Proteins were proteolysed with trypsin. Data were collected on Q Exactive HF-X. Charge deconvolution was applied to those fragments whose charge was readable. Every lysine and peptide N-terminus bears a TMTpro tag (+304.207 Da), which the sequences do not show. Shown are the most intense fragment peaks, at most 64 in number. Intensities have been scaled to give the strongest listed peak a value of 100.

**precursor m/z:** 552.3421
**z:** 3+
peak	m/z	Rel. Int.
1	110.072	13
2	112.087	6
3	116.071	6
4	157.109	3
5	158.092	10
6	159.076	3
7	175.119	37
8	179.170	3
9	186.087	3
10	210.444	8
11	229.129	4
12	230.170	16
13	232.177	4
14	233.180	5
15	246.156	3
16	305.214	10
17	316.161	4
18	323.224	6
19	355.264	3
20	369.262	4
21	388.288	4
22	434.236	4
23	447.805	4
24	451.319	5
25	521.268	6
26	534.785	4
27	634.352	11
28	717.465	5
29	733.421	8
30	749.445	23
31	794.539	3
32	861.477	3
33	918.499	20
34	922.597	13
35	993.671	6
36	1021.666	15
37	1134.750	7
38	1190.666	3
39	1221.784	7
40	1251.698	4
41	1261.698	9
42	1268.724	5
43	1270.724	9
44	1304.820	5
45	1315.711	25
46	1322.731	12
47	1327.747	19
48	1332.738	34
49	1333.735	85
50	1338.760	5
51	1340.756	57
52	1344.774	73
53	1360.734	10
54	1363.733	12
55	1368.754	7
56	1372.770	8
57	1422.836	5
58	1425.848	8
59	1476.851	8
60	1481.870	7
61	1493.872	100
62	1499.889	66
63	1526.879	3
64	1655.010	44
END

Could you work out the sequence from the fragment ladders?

The precursor is at m/z 552.3421, its charge is 3+, and its neutral mass is 1654.004 Da.

Starting from water plus a proton (19.018), the y series reads from the C-terminus:
y1 175.119: +156.101 = R
y2 246.156: +71.037 = A
y4 434.236: +188.080 = perhaps G + M, or S + T (order unknown)
y5 521.268: +87.032 = S
y6 634.352: +113.084 = L/I
y7 733.421: +99.069 = V
y8 861.477: +128.056 = Q
y9 918.499: +57.022 = G
What is left from the last y ion to MH+: 736.51 = K(+304.21) with the terminal +304.21

b series, reading in from the N-terminus, initial value a proton (1.007):
b2 794.539: +793.532 = perhaps G + K(+304.21), after taking off the terminal +304.21 (order unknown)
b3 922.597: +128.058 = Q
b4 1021.666: +99.069 = V
b5 1134.750: +113.084 = L/I
b6 1221.784: +87.034 = S

Reading, N- to C-terminus: KGQVLS[188.080]AR (unresolved stretches are given as masses). L stands for leucine or isoleucine, which have the same mass.

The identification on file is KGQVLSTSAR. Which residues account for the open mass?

Gap 188.080 -> TS (188.080)
Total: 1654.002 Da calculated, 1654.004 Da from the precursor.

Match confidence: 99%
Fragment matches:
112.087	immonium R-NH3
157.109	y1-H2O
158.092	y1-NH3
175.119	y1
229.129	y2-NH3
246.156	y2
305.214	tag ion
316.161	y3-NH3
369.262	b1++
434.236	y4
521.268	y5
634.352	y6
733.421	y7
794.539	b2
861.477	y8
918.499	y9
922.597	b3
993.671	a4
1021.666	b4
1134.750	b5
1221.784	b6
1304.820	b7-H2O
1655.010	prec